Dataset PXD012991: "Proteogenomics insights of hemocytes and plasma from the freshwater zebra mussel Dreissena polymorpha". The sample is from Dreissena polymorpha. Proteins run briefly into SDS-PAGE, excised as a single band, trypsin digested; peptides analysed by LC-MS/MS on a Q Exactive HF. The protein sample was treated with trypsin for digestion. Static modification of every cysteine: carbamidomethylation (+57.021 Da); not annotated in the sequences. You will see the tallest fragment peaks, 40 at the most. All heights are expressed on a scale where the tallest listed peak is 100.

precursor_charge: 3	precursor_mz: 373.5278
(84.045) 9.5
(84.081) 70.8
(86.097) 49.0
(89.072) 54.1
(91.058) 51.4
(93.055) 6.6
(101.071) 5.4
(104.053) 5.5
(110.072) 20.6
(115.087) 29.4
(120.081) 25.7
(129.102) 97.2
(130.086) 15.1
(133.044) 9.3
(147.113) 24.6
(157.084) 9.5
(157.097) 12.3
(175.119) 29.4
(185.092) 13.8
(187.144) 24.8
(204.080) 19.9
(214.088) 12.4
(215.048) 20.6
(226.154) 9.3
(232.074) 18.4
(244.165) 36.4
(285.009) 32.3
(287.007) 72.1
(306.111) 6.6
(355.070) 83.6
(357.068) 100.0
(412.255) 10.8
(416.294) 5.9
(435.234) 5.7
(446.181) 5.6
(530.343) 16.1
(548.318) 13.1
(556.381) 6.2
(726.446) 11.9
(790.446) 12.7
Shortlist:
1. ACPSM(+15.99)ALKPK: firm, 99%
Mods: oxidation on M5 | Explained intensity: 36% | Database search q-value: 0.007 | Neutral mass: 1117.562 Da
Fragment annotation: 84.081 (imm K-NH3) | 86.097 (imm L/I) | 104.053 (imm M) | 129.102 (y1-H2O) | 130.086 (y1-NH3) | 133.044 (imm C(cam)) | 147.113 (y1) | 204.080 (a2) | 226.154 (y2-H2O) | 232.074 (b2) | 244.165 (y2) | 556.381 (y5) | 726.446 (y7-CH4SO) | 790.446 (y7)